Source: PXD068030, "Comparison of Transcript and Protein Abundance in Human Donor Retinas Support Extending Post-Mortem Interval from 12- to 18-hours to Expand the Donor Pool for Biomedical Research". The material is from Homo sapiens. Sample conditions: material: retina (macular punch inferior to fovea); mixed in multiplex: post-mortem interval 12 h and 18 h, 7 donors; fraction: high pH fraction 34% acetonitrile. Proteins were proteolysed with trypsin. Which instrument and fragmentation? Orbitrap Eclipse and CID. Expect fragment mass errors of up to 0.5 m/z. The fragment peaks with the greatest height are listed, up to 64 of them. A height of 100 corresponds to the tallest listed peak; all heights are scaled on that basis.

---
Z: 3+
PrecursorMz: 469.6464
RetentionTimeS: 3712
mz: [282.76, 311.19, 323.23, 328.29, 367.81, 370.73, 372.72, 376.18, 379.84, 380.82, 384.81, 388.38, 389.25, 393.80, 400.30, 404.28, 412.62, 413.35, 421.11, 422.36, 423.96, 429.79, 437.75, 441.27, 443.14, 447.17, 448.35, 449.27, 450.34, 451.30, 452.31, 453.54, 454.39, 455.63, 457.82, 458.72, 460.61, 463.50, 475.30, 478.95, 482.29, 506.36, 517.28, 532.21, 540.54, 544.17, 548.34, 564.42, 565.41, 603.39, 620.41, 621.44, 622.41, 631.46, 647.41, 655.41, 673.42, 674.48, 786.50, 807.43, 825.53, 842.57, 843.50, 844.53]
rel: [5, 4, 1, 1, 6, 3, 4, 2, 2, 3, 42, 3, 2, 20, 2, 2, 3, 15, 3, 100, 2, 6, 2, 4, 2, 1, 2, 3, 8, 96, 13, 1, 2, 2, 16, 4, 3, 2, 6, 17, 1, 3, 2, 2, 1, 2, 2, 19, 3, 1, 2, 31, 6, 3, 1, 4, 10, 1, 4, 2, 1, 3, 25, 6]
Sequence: (+304.21)-AVPTLGLK(+304.21) (confidence 0.99)
Modified residues: a TMTpro tag on the N-terminus and a TMTpro tag on K8
Monoisotopic mass: 1405.9154 Da
Error: +1.4 ppm
Backbone bonds with an ion: 6 of 7
Protein: Cytochrome c oxidase subunit 2 (MT-CO2, P00403)
Location: 164-171
Species: Homo sapiens
Observed mass: 1405.917 Da
Interpreted peaks:
451.30: y1
564.42: y2
621.44: y3
311.19: y3++
367.81: y4++
376.18: b1
475.30: b2
673.42: b4
786.50: b5
393.80: b5++
843.50: b6
422.36: b6++
478.95: b7++
457.82: y6-H2O++
655.41: b4-H2O
384.81: b5-H2O++
413.35: b6-H2O++
452.31: y1 M+1
565.41: y2 M+1
622.41: y3 M+1
674.48: b4 M+1
844.53: b6 M+1